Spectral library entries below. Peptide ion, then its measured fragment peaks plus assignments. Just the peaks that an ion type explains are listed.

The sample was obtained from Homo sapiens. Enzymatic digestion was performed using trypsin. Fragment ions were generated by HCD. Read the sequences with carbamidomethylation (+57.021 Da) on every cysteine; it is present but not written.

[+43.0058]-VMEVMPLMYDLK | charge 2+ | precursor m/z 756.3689
* 102.056 -> 77 immonium E
* 104.054 -> 495 immonium M
* 115.087 -> 300 a1
* 129.103 -> 99 y1-H2O
* 130.087 -> 45 y1-NH3
* 136.076 -> 91 immonium Y
* 143.082 -> 366 b1
* 147.113 -> 115 y1
* 183.150 -> 86 internal PL-CO
* 201.124 -> 118 internal EV-CO
* 203.122 -> 105 internal VM-CO
* 211.145 -> 156 internal PL
* 229.119 -> 118 internal EV
* 231.117 -> 105 internal VM
* 233.096 -> 98 internal ME-CO
* 246.128 -> 44 a2
* 260.198 -> 142 y2
* 261.091 -> 718 internal ME
* 274.123 -> 535 b2
* 342.185 -> 150 internal MPL
* 360.160 -> 443 internal MEV
* 375.171 -> 49 a3
* 375.225 -> 120 y3
* 403.166 -> 992 b3
* 410.137 -> 62 internal MYD
* 473.226 -> 45 internal MPLM
* 502.234 -> 261 b4
* 505.251 -> 46 internal PLMY
* 538.289 -> 203 y4
* 620.277 -> 272 internal PLMYD
* 669.330 -> 180 y5
* 733.363 -> 65 internal PLMYDL
* 782.414 -> 57 y6
* 879.467 -> 1000 y7
* 1010.508 -> 590 y8
* 1109.578 -> 260 y9
* 1238.620 -> 124 y10
* 1369.661 -> 48 y11
P(correct): 0.99

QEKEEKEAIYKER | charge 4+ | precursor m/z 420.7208
* 136.076 -> 376 immonium Y
* 175.119 -> 218 y1
* 240.098 -> 26 b2-H2O
* 241.082 -> 32 b2-NH3
* 298.165 -> 109 y4²⁺
* 304.163 -> 325 y2
* 346.197 -> 29 y8³⁺
* 369.178 -> 59 b3-NH3
* 377.690 -> 23 b6-H2O²⁺
* 389.212 -> 32 y9³⁺
* 390.223 -> 75 y6²⁺
* 416.219 -> 492 p-H2O⁴⁺
* 416.467 -> 1000 p-NH3⁴⁺
* 416.717 -> 593 p-NH3⁴⁺+i
* 432.258 -> 458 y3
* 442.705 -> 30 b7-NH3²⁺
* 445.741 -> 84 y7-H2O²⁺
* 454.745 -> 88 y7²⁺
* 474.927 -> 32 y11³⁺
* 477.735 -> 52 b8-H2O²⁺
* 478.229 -> 143 b8-NH3²⁺
* 498.218 -> 90 b4-NH3
* 518.799 -> 23 y8²⁺
* 578.296 -> 24 y4-NH3
* 595.323 -> 302 y4
* 627.265 -> 62 b5-NH3
* 708.405 -> 68 y5
* 779.446 -> 22 y6
P(correct): 0.99

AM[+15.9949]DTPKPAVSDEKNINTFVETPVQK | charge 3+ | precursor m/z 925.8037
* 219.080 -> 133 b2
* 226.156 -> 502 internal PK
* 257.161 -> 166 y2-H2O
* 258.146 -> 281 y2-NH3
* 275.172 -> 231 y2
* 325.188 -> 208 internal PVQ
* 334.106 -> 66 b3
* 435.154 -> 213 b4
* 471.294 -> 1000 y4
* 572.346 -> 399 y5
* 660.305 -> 72 b6
* 701.386 -> 337 y6
* 741.846 -> 150 b14-H2O²⁺
* 742.349 -> 151 b14-NH3²⁺
* 750.858 -> 311 b14²⁺
* 759.421 -> 63 y13²⁺
* 798.885 -> 148 b15-NH3²⁺
* 800.456 -> 302 y7
* 807.397 -> 218 b15²⁺
* 823.940 -> 172 y14²⁺
* 864.429 -> 72 b16²⁺
* 906.431 -> 69 b17-NH3²⁺
* 919.809 -> 254 p-H2O³⁺
* 947.516 -> 349 y8
* 1014.488 -> 80 b10
* 1048.570 -> 505 y9
* 1058.561 -> 172 y19²⁺
* 1059.054 -> 406 y19²⁺+i
* 1065.531 -> 169 b11-CH4SO
* 1102.536 -> 63 b20²⁺
* 1129.520 -> 299 b11
* 1153.055 -> 129 b21²⁺
* 1162.616 -> 694 y10
* 1171.130 -> 222 y21²⁺
* 1258.567 -> 214 b12
* 1275.706 -> 310 y11
* 1386.664 -> 71 b13
P(correct): 0.99

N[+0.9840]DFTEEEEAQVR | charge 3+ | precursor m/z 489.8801
* 120.081 -> 210 immonium F
* 175.120 -> 317 y1
* 231.062 -> 159 b2
* 237.146 -> 135 y4²⁺
* 241.082 -> 217 internal EE-H2O
* 259.093 -> 148 internal EE
* 274.188 -> 412 y2
* 370.126 -> 128 internal EEE-H2O
* 378.130 -> 117 b3
* 385.217 -> 57 y3-NH3
* 388.137 -> 53 internal EEE
* 402.247 -> 515 y3
* 461.167 -> 71 b4-H2O
* 473.284 -> 1000 y4
* 479.178 -> 194 b4
* 584.312 -> 49 y5-H2O
* 590.212 -> 208 b5-H2O
* 602.328 -> 764 y5
* 608.220 -> 124 b5
* 713.356 -> 116 y6-H2O
* 719.254 -> 135 b6-H2O
* 731.377 -> 252 y6
* 737.266 -> 183 b6
* 866.306 -> 116 b7
* 995.346 -> 59 b8
P(correct): 0.99

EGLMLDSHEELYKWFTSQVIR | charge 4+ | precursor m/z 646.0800
* 110.072 -> 97 immonium H
* 120.081 -> 112 immonium F
* 136.076 -> 124 immonium Y
* 159.092 -> 304 immonium W
* 169.061 -> 123 b2-H2O
* 175.120 -> 172 y1
* 187.072 -> 176 b2
* 217.138 -> 246 internal LM-CO
* 225.099 -> 94 internal SH
* 245.132 -> 78 internal LM
* 282.146 -> 239 b3-H2O
* 288.204 -> 104 y2
* 292.167 -> 119 internal YK
* 300.157 -> 109 b3
* 387.272 -> 135 y3
* 413.186 -> 228 b4-H2O
* 469.167 -> 59 internal DSHE
* 510.273 -> 84 y8-NH3²⁺
* 515.331 -> 128 y4
* 582.832 -> 120 y9²⁺
* 602.364 -> 377 y5
* 612.654 -> 114 y14³⁺
* 641.665 -> 186 y15³⁺
* 680.008 -> 325 y16³⁺
* 703.412 -> 814 y6
* 717.703 -> 479 y17³⁺
* 761.383 -> 249 y18³⁺
* 785.432 -> 100 y12²⁺
* 841.437 -> 59 y13-NH3²⁺
* 849.950 -> 168 y13²⁺
* 850.478 -> 1000 y7
* 961.993 -> 91 y15²⁺
* 1019.514 -> 157 y16²⁺
* 1036.561 -> 641 y8
* 1164.658 -> 76 y9
P(correct): 0.90